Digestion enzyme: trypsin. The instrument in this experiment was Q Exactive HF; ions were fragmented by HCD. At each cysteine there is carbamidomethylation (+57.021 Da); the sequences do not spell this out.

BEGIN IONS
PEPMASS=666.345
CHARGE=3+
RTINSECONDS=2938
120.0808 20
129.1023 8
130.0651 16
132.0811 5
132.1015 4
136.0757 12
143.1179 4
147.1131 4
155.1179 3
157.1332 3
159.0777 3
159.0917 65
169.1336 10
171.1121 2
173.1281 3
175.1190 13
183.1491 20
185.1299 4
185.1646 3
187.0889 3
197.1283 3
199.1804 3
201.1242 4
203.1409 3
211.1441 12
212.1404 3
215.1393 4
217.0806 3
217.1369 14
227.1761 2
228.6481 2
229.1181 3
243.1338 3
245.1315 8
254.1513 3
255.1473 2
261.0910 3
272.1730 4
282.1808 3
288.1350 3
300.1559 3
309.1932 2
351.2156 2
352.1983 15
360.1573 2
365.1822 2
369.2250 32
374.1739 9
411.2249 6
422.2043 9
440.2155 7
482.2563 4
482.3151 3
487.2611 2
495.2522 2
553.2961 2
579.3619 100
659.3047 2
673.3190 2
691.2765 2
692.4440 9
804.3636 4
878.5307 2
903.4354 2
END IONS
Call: VME[Methyl]LMDAVDTWIPLPPR (low)
Neutral mass: 1996.013 Da
Marked peaks: 143.12: int(AV-CO), 159.09: immonium W, 171.11: int(AV), 175.12: y1, 183.15: int(IP-CO), 211.14: int(IP), 217.08: int(DT), 217.14: int(LM-CO), 245.13: int(LM), 255.15: y2-NH3, 272.17: y2, 288.14: int(TW), 351.22: y3-H2O, 352.20: y3-NH3, 360.16: int(LMD), 369.23: y3, 374.17: b3, 482.32: y4, 487.26: b4, 579.36: y5, 692.44: y6, 804.36: b7, 878.53: y7, 903.44: b8